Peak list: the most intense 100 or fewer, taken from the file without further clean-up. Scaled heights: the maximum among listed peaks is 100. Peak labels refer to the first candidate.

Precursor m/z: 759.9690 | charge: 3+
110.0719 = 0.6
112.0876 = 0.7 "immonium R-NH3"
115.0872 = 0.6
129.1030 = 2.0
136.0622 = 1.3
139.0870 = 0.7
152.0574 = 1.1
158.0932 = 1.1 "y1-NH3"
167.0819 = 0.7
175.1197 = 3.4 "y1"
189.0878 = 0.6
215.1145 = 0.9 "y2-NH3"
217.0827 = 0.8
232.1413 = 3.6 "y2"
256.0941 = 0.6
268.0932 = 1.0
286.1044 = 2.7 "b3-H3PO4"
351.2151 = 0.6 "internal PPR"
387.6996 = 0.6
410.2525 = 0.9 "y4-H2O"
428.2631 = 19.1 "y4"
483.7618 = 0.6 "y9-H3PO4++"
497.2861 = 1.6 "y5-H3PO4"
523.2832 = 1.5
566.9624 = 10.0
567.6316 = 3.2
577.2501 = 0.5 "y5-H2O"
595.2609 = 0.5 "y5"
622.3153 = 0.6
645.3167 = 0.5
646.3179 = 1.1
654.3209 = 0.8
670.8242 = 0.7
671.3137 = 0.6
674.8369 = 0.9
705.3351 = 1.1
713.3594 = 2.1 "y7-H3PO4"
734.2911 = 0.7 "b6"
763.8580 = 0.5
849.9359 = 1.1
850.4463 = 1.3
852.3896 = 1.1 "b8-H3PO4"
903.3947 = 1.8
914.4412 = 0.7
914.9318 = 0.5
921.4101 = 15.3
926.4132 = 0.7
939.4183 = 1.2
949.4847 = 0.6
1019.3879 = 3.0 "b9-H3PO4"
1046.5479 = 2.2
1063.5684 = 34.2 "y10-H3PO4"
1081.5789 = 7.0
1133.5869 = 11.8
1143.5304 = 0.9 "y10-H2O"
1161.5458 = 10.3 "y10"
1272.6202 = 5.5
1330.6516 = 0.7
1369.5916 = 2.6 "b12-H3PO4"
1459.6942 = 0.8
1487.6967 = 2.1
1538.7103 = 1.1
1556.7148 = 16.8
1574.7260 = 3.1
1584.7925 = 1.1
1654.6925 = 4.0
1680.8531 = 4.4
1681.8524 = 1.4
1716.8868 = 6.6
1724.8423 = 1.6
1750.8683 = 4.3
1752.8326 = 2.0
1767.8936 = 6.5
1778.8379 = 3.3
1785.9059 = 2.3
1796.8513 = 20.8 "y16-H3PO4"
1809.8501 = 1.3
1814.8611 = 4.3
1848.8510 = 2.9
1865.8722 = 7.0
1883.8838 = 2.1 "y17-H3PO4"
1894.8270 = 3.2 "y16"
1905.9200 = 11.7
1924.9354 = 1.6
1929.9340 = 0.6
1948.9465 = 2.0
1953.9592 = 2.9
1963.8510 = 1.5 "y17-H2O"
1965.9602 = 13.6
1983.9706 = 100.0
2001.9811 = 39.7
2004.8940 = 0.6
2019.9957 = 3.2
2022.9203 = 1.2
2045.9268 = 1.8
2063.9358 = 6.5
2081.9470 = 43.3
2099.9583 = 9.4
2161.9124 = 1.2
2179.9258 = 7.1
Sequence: S[+79.9663]ESPPRSES[+79.9663]PPRSES[+79.9663]PVGR
Confidence: possible
Other candidates: SES[+79.9663]PPRSES[+79.9663]PPRSES[+79.9663]PVGR - unlikely
Neutral mass: 2276.885 Da

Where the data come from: Species of origin: Exaiptasia diaphana. Experimental condition: material: whole anemones; extract: TiO2 phosphopeptide enrichment after high pH fractionation. The digest was prepared with trypsin. Multiply charged fragments may be listed at their singly charged m/z, since the data were charge-deconvoluted.